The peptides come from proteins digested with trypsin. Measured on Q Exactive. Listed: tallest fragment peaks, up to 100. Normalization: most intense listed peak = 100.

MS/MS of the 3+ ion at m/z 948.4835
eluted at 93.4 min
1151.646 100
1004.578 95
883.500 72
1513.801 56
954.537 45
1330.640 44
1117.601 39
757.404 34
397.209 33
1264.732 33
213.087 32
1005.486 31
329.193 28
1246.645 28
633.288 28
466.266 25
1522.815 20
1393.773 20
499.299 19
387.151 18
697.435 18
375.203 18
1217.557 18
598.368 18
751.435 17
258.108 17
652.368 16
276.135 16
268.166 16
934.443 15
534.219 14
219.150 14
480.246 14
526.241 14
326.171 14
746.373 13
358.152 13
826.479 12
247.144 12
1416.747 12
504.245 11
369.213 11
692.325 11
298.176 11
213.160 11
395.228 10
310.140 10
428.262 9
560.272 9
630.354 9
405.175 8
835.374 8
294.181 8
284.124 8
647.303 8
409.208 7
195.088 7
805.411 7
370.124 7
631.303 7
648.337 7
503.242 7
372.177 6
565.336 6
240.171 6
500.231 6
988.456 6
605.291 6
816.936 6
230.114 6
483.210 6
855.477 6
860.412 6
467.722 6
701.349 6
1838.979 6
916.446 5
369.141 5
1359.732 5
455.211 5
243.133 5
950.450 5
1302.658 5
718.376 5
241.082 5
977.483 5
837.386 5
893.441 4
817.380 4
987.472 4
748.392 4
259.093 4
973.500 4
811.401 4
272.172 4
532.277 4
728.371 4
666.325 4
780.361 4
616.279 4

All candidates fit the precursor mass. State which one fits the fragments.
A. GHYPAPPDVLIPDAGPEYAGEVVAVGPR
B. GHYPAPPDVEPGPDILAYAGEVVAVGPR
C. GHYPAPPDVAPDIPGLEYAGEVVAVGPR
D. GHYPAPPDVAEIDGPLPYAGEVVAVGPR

C fits best. Matched b and y ions: 18 for A, 18 for B, 26 for C and 21 for D.

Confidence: near certain
Ions assigned: 883.50 -> y9; 1513.80 -> y15; 954.54 -> y10; 1330.64 -> b13; 1117.60 -> y11; 757.40 -> y15²⁺; 397.21 -> internal APDI; 1005.49 -> b10; 329.19 -> y3; 1246.65 -> y12; 499.30 -> y5; 697.44 -> y7; 1217.56 -> b12; 598.37 -> y6; 258.11 -> internal AGE; 268.17 -> internal VAP; 934.44 -> b9; 480.25 -> internal PPDVA; 526.24 -> b5; 326.17 -> internal PDI; 358.15 -> b3; 826.48 -> y8; 1416.75 -> y14; 310.14 -> internal PPD; 428.26 -> y4; 560.27 -> internal PGLEY; 835.37 -> b8; 284.12 -> internal APD; 409.21 -> internal PPDV; 195.09 -> b2; 503.24 -> b10²⁺; 467.72 -> b9²⁺; 1838.98 -> y18; 1359.73 -> y13; 977.48 -> a10; 987.47 -> b10-H2O; 748.39 -> y15-H2O²⁺; 272.17 -> y2
Further peaks fit a co-eluting peptide: VFQEEIFGPVVSVATFK (2+), giving 247.14 -> b2; 294.18 -> y2; 375.20 -> b3; 395.23 -> y3; 466.27 -> y4; 504.25 -> b4; 565.34 -> y5; 633.29 -> b5; 652.37 -> y6; 746.37 -> b6; 751.44 -> y7; 893.44 -> b7; 1004.58 -> y10; 1151.65 -> y11; 1264.73 -> y12; 1393.77 -> y13; 1522.82 -> y14